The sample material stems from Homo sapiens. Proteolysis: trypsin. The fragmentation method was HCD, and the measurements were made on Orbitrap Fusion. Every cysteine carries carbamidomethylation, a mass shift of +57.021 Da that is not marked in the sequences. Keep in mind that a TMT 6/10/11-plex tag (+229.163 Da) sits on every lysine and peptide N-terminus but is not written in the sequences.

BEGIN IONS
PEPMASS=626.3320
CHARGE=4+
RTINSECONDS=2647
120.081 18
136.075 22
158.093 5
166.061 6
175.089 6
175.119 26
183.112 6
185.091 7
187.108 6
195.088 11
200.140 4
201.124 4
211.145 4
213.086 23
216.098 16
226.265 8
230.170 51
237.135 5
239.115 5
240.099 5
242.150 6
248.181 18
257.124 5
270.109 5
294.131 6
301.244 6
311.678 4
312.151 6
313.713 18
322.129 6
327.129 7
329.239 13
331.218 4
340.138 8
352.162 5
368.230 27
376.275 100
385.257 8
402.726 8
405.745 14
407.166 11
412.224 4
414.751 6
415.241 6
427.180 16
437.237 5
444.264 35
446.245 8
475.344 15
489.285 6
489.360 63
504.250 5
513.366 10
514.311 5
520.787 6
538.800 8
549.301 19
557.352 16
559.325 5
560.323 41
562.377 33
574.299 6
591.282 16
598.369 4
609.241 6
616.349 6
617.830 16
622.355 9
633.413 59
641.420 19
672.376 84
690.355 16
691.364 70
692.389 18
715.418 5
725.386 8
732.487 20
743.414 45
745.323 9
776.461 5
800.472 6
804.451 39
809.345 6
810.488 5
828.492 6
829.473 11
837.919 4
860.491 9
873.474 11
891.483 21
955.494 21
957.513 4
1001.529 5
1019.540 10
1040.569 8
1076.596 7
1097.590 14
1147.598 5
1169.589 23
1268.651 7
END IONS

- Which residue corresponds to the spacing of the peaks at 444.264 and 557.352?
  Between the peaks lies a gap of 113.088, matching leucine or isoleucine (L/I), for which the residue mass is 113.084.

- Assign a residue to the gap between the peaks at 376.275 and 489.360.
  Observed difference: 113.085. Matching residue: leucine or isoleucine (L/I). Residue mass: 113.084.

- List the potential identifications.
  VDIDAPDVDVHGPDW(ox)HLK, probability 90%

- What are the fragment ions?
  376.275 = y1; 489.360 = y2; 313.713 = y3 2+; 828.492 = y4; 414.751 = y4 2+; 1040.569 = y6; 520.787 = y6 2+; 1097.590 = y7; 549.301 = y7 2+; 617.830 = y8 2+; 412.224 = y8 3+; 329.239 = b1; 444.264 = b2; 557.352 = b3; 672.376 = b4; 743.414 = b5; 955.494 = b7; 1169.589 = b9; 1268.651 = b10; 837.919 = b14 2+; 810.488 = y4-H2O; 301.244 = a1; 715.418 = a5; 270.109 = internal-GPD; 352.162 = internal-DVH; 407.166 = internal-HGPD; 427.180 = internal-PDVD; 230.170 = cleaved tag

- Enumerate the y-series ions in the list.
  y1, y2, y3, y4, y6, y7 and y8.

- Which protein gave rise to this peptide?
  Neuroblast differentiation-associated protein AHNAK (AHNAK, Q09666), residues 731 to 748.

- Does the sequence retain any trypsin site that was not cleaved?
  No, none.

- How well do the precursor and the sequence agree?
  The theoretical m/z is 626.3312, which gives an error of +1.3 ppm.